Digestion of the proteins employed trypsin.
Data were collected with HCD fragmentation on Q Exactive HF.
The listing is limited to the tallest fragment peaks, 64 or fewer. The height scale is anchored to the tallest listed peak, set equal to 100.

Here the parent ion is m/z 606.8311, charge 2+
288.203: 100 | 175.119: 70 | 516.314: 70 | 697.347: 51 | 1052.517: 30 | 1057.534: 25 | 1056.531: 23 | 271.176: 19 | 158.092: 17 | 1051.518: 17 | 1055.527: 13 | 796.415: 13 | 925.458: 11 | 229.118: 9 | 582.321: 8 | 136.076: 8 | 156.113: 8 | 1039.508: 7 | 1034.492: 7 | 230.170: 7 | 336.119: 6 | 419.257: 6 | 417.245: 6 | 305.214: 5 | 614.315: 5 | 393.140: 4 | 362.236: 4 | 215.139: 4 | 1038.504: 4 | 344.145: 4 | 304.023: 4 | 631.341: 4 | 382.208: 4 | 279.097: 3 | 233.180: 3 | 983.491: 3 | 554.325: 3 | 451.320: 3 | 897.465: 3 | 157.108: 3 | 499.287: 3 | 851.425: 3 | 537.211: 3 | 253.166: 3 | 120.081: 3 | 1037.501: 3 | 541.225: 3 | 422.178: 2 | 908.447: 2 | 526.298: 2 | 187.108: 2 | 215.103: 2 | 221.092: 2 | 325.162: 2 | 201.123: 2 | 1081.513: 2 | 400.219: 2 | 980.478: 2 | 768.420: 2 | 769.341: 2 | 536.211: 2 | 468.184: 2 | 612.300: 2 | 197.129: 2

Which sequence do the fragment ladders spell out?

Since the precursor at m/z 606.8311 has charge 2+, its neutral mass is 1211.648 Da.

From the C-terminus, the y series, with water plus one proton (19.018) as its origin:
y1 175.119: +156.101 = R
y2 288.203: +113.084 = L/I
y3 417.245: +129.042 = E
y4 516.314: +99.069 = V
y5 631.341: +115.027 = D
y7 851.425: +220.084 = a gap that could be G + Y
Whole peptide (MH+) minus the last y ion: 361.23 = G with the terminal +304.21

b fragments, read from the N-terminus, starting with one proton (1.007):
b1 362.236: +361.229 = G with the terminal +304.21
b2 419.257: +57.021 = G
b3 582.321: +163.064 = Y
b4 697.347: +115.026 = D
b5 796.415: +99.068 = V
b6 925.458: +129.043 = E
Delta mass, final b ion to full peptide (MH+ minus water): 269.19 = a gap that could be L/I + R

The peptide comes out as [TMTpro]-GGYDVEIR, calculated mass 1211.647 Da. The mass differences alone cannot distinguish L from I.

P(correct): 99%
Annotated peaks: 136.076: Y immonium; 157.108: y1-H2O; 158.092: y1-NH3; 175.119: y1; 187.108: internal DV-CO; 201.123: internal VE-CO; 215.103: internal DV; 221.092: internal GY; 229.118: internal VE; 271.176: y2-NH3; 279.097: internal YD; 288.203: y2; 305.214: intact tag; 336.119: internal GYD; 344.145: internal DVE; 362.236: b1; 400.219: y3-NH3; 417.245: y3; 419.257: b2; 499.287: y4-NH3; 516.314: y4; 554.325: a3; 582.321: b3; 614.315: y5-NH3; 631.341: y5; 697.347: b4; 768.420: a5; 796.415: b5; 851.425: y7; 897.465: a6; 925.458: b6